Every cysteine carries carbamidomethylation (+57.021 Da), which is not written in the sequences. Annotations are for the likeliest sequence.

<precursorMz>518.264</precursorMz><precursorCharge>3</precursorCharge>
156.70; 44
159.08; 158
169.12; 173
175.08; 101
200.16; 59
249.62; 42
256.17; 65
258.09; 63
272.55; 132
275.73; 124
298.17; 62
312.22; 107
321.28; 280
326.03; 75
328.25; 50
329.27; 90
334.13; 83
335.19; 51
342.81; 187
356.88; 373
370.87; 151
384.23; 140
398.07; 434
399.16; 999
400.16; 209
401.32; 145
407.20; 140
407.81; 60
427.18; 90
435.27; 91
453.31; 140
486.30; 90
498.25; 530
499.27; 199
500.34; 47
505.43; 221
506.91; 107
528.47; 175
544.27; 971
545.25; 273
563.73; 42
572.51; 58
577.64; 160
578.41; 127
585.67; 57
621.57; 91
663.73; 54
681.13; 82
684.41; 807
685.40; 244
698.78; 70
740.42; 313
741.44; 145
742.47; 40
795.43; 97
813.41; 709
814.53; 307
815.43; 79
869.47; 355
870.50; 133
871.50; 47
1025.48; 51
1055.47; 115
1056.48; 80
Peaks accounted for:
175.08: y1
312.22: y2
156.70: y2(2+)
399.16: y3
200.16: y3(2+)
498.25: y4
249.62: y4(2+)
684.41: y5
342.81: y5(2+)
813.41: y6
407.20: y6(2+)
505.43: y8(2+)
698.78: y11(2+)
256.17: b2
384.23: b3
544.27: b4
321.28: b5(2+)
740.42: b6
370.87: b6(2+)
869.47: b7
435.27: b7(2+)
1055.47: b8
528.47: b8(2+)
621.57: b10(2+)
795.43: y6-18
159.08: immonium W
400.16: y3 isotope
499.27: y4 isotope
545.25: b4 isotope
685.40: y5 isotope
741.44: b6 isotope
814.53: y6 isotope
870.50: b7 isotope
1056.48: b8 isotope
Rank 1: RVQCPVEWVSHR (99%)
Elemental formula: C67H105N23O18S
Share of listed intensity explained: 73%
Backbone bonds with an ion: 11 of 11
Protein match: Uncharacterized protein (Tb10.26.0600, Q389K5)
Measured neutral mass: 1551.770 Da

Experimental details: This one is from Trypanosoma brucei brucei TREU927. Experimental condition: strain: TREU927; material: affinity-purified mitoribosomal small subunit assembly intermediate. Protease used: trypsin. Acquired on LTQ Orbitrap Elite. Fragment m/z values are accurate only to about 0.5.